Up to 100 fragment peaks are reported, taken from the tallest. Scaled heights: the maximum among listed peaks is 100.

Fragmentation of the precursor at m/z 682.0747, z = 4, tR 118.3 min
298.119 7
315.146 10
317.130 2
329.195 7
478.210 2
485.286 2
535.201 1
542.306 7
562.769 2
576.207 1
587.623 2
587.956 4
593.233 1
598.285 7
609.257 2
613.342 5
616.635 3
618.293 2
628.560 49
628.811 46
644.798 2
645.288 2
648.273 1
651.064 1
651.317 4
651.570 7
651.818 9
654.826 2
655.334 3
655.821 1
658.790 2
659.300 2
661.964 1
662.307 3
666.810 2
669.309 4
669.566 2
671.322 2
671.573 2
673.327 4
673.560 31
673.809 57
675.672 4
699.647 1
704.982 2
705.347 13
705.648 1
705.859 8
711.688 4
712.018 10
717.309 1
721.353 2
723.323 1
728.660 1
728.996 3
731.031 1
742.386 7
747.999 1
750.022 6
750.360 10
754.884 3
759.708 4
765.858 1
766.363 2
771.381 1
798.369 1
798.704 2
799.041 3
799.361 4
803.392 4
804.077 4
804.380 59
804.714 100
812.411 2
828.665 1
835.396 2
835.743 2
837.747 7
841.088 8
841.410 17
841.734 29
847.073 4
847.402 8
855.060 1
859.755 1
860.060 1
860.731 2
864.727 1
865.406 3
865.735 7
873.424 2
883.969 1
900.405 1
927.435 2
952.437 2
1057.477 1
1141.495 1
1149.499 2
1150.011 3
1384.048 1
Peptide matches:
#1 WQYDVWSHDVTLANHMEAGGVPGR [very strong, 99%]
Calculated mass: 2724.2503 Da
Precursor mass error: +7.1 ppm
Precursor neutral mass: 2724.270 Da
Labelled peaks:
b2-NH3	298.119
b2	315.146
y3	329.195
b3	478.210
y5	485.286
y6	542.306
y11++	562.769
b4-NH3	576.207
y17+++	587.623
y17+++ 13C	587.956
b4	593.233
y12++	598.285
b9++	609.257
y7	613.342
y18+++	616.635
b15+++	618.293
y13++	654.826
b10++	658.790
b16+++	661.964
b17+++	704.982
y14++	705.347
y20+++	711.688
y20+++ 13C	712.018
b18+++	728.660
b18+++ 13C	728.996
y8	742.386
y21+++	750.022
y21+++ 13C	750.360
y15++	754.884
b12++	765.858
b12++ 13C	766.363
y16-H2O++	803.392
y22+++	804.380
y22+++ 13C	804.714
y16++	812.411
y23+++	847.073
y23+++ 13C	847.402
y9	873.424
b20++	1149.499
b20++ 13C	1150.011

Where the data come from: The origin of the sample is Mus musculus. Synaptosomes/microsomes isolated by sucrose-gradient centrifugation, cross-linked with 1 mM DSSO, reduced, alkylated, Lys-C/trypsin digested, SCX fractionated; C18 reversed-phase LC on Orbitrap with CID-MS2-MS3-ETD-MS2 acquisition. Experimental condition: run type: fraction series; strain: C57BL/6; material: cerebellum; extract: synaptosome fraction; treatment: DSSO cross-linking; fraction: SCX fraction 19. Proteolysis: trypsin. Spectra were acquired by CID fragmentation; the instrument was LTQ Orbitrap Elite.